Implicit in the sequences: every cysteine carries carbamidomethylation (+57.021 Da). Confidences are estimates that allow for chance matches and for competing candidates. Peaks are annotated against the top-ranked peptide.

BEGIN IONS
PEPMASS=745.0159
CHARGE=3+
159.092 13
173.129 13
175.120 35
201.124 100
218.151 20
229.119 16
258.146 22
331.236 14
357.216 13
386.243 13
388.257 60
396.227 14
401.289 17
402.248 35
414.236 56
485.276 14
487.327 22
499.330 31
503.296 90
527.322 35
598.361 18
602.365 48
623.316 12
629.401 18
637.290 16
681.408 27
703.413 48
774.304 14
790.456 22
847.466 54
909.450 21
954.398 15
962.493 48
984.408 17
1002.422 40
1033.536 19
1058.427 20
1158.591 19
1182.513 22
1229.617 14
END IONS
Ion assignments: a2 201.124, y5 503.296, y9 847.466, y6 602.365, y10 962.493, y7 703.413, b9 1002.422, y4 402.248, y1 175.120, VTG internal 258.146, b11-H2O 1182.513, y11 1033.536, b9-H2O 984.408, b2 229.119
Top hit: DIN[+0.9840]GVHYDSPTADGSTVTGIGR - very likely, 90%
Intensity explained: 52%
Bond coverage: 10 of 21
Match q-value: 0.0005
Protein match: Neutral metalloproteinase (SRIMR7_42470, A0ABY3ZET9)
Observed mass: 2232.026 Da
Order taken from the database: D1-I2, N3-S9, P10-T11, G14-S15, G19-G21

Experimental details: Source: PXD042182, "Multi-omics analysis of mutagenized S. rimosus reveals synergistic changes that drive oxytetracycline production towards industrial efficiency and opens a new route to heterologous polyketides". Biological source: Streptomyces rimosus subsp. rimosus. Conditions of this sample: material: cells. The enzyme used for digestion was trypsin. Spectra from Q Exactive HF. Fragments with a clear isotope pattern were recalculated as singly charged ions.